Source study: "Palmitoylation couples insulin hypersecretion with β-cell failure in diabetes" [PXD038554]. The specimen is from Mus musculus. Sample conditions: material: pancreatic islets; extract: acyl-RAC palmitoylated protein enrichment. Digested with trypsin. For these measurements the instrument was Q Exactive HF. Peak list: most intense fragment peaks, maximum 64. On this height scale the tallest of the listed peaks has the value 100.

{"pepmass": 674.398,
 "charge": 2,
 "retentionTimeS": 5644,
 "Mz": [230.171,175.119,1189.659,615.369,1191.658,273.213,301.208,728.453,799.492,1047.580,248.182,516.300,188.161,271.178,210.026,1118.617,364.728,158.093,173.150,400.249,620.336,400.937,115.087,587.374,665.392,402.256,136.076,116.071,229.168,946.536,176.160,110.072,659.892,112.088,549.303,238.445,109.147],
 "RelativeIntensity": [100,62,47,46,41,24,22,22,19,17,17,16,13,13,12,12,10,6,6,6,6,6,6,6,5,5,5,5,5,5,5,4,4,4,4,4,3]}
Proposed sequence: (tmt)-ATGGVLASSSLR, probability 0.99
Mods: a TMT 6/10/11-plex tag on the N-terminus
Formula: C54[13C]4H103N16[15N]O19
Share of listed intensity explained: 65%
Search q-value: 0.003
From protein: Keratin, type II cuticular Hb4 (Krt84, Q99M73)
Position in protein: 530-541
Measured neutral mass: 1346.781 Da
Peak identities: 230.171 whole tag | 175.119 y1 | 615.369 b5 | 273.213 a1 | 301.208 b1 | 728.453 b6 | 799.492 b7 | 1047.580 y11 | 516.300 b4 | 271.178 y2-NH3 | 158.093 y1-NH3 | 620.336 y6 | 587.374 a5 | 665.392 prec-H2O^2 | 402.256 b2 | 946.536 y10 | 112.088 immonium R-NH3 | 549.303 y5